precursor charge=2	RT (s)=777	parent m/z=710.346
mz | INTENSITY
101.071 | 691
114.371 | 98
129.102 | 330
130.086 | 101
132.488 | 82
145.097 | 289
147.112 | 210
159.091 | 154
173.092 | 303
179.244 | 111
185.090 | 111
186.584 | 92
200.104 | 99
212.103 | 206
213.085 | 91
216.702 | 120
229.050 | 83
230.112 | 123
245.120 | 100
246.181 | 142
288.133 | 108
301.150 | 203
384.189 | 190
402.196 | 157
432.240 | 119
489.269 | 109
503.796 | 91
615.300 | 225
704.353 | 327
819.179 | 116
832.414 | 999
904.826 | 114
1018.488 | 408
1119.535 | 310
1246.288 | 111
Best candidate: TAQTWGASQGGEVK
Estimated probability: 99%
Not ruled out: none
PTMs: none
Bonds covered: 9 of 13
Source protein: ADP,ATP carrier protein (H312_02469, A0A059EZ60)
Residues: 342-355
Organism: Anncaliia algerae
Observed mass: 1418.677 Da
Ion assignments: 147.112 -> y1; 246.181 -> y2; 432.240 -> y4; 489.269 -> y5; 704.353 -> y7; 832.414 -> y9; 1018.488 -> y10; 1119.535 -> y11; 173.092 -> b2; 301.150 -> b3; 402.196 -> b4; 129.102 -> y1-H2O; 130.086 -> y1-NH3; 615.300 -> y12-H2O++; 384.189 -> b4-H2O; 145.097 -> a2; 200.104 -> int. AQ; 212.103 -> int. QT-H2O; 230.112 -> int. QT; 288.133 -> int. TW; 101.071 -> imm(Q); 159.091 -> imm(W)

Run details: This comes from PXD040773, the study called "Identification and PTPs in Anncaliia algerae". organism=Anncaliia algerae. Conditions of this sample: material: purified polar tubes from germinated spores; extract: 2.5% SDS extract. The peptides come from proteins digested with trypsin. Which instrument and fragmentation? Q Exactive HF and HCD.